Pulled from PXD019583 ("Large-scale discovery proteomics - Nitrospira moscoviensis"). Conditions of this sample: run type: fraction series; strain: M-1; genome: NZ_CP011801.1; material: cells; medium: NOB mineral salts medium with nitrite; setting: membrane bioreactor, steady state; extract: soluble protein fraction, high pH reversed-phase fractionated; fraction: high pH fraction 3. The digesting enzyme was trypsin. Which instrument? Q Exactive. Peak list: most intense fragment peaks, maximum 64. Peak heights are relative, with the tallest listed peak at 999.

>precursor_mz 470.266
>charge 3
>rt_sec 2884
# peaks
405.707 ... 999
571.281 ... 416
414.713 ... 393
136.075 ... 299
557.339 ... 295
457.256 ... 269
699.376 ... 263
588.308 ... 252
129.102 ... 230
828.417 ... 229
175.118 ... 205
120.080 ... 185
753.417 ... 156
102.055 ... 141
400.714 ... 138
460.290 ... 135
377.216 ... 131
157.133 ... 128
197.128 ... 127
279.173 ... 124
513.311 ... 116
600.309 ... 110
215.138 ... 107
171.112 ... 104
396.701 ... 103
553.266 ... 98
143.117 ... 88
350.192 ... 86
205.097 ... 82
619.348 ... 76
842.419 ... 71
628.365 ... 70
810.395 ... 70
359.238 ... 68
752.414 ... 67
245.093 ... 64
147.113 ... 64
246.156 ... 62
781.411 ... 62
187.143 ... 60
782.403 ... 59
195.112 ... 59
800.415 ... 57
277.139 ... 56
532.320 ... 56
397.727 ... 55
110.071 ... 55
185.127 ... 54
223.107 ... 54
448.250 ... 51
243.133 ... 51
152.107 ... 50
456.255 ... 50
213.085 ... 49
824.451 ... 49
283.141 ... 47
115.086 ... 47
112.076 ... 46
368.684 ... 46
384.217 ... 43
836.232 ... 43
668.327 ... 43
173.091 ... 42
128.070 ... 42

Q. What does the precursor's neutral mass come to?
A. M = (m/z − 1.00728) × 3 = 1407.776 Da.

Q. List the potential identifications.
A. EGLRDPLAPTLAR [confident]

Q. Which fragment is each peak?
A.
m/z 102.055: a1
m/z 175.118: y1
m/z 246.156: y2
m/z 277.139: b5-H2O^2+
m/z 279.173: y5^2+
m/z 359.238: y3
m/z 456.255: b4
m/z 460.290: y4
m/z 553.266: b5-H2O
m/z 557.339: y5
m/z 571.281: b5
m/z 668.327: b6
m/z 781.411: b7

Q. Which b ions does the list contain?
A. b4, b5, b6 and b7.

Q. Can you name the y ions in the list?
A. y1, y2, y3, y4 and y5.